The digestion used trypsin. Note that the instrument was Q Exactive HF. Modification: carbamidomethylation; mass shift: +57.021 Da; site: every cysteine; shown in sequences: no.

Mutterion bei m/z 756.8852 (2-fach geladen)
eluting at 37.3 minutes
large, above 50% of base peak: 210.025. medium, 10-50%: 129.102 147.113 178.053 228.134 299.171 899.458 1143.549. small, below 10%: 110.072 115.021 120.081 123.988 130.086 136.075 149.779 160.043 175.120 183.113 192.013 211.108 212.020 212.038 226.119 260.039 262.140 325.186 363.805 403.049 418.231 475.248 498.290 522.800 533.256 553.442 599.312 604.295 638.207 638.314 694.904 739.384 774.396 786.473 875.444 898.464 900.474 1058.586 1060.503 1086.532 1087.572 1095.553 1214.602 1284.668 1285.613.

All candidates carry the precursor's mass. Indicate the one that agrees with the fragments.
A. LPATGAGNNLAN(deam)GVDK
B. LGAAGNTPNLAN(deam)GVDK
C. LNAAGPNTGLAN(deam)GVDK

The answer is C. For the b and y ions, the match counts are 6 for A, 7 for B and 16 for C.

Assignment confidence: 99%
Marked peaks: y1-H2O (129.10); y1-NH3 (130.09); y1 (147.11); b2-NH3 (211.11); int. AGP (226.12); b2 (228.13); y2 (262.14); b3 (299.17); y4 (418.23); y5 (533.26); y6 (604.30); b7 (638.31); b8 (739.38); y8 (774.40); y9 (875.44); y11 (1086.53); b12 (1095.55); y12 (1143.55); y13 (1214.60); y14 (1285.61)